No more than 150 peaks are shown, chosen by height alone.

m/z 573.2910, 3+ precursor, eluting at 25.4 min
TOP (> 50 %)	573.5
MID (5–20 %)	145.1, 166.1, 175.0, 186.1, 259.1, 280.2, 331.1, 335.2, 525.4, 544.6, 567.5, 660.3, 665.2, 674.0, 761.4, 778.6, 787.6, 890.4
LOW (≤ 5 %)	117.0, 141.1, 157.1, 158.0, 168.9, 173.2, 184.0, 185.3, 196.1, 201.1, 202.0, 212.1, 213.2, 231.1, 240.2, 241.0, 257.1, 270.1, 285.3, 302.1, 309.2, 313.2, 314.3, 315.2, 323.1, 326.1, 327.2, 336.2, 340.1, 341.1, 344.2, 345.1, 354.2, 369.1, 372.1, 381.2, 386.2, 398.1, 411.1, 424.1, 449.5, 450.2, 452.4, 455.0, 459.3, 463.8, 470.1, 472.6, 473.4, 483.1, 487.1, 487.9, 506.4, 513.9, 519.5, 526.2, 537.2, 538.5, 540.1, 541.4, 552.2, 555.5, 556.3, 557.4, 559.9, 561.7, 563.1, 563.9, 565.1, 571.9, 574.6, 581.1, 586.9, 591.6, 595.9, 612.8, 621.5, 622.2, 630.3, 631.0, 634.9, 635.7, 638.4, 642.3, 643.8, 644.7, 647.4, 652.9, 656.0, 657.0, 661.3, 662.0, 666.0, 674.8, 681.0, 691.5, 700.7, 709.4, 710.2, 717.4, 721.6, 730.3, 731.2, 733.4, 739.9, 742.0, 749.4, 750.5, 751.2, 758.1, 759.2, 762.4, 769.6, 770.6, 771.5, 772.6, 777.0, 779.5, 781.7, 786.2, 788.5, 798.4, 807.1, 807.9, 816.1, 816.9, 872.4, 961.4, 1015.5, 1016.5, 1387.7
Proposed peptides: {"SGGGLSVSERNDLDRR": "firm"}
Modified residues: none
Molecular formula: C67H116N26O27
Monoisotopic mass: 1716.8503 Da
Precursor error: +0.5 ppm
Explained intensity: 35%
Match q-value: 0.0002
Precursor neutral mass: 1716.851 Da
Residues whose order the peaks leave open: E9-D12, L13-D14
Peak labels: 117.0 -> a2, 145.1 -> b2, 157.1 -> y1-18, 166.1 -> y2(2+), 175.0 -> y1, 184.0 -> b3-18, 202.0 -> b3, 241.0 -> b4-18, 259.1 -> b4, 280.2 -> y4(2+), 331.1 -> y2, 344.2 -> a5, 372.1 -> b5, 506.4 -> y13(3+), 525.4 -> y14(3+), 537.2 -> y8(2+), 544.6 -> y15(3+), 567.5 -> prec-18(3+), 581.1 -> y9(2+), 630.3 -> y10(2+), 665.2 -> y11-18(2+) or y11-17(2+), 674.0 -> y11(2+), 730.3 -> y12(2+), 759.2 -> y13(2+), 772.6 -> b15(2+), 787.6 -> y14(2+), 816.1 -> y15(2+), 1387.7 -> b14

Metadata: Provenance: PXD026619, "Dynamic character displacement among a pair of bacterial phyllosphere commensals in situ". The study's record names Rhizobium sp. Leaf68 and Sphingomonas sp. Leaf257. For digestion, trypsin was used. Data were collected with HCD fragmentation on Orbitrap Fusion. Fragment m/z values are accurate only to about 0.5.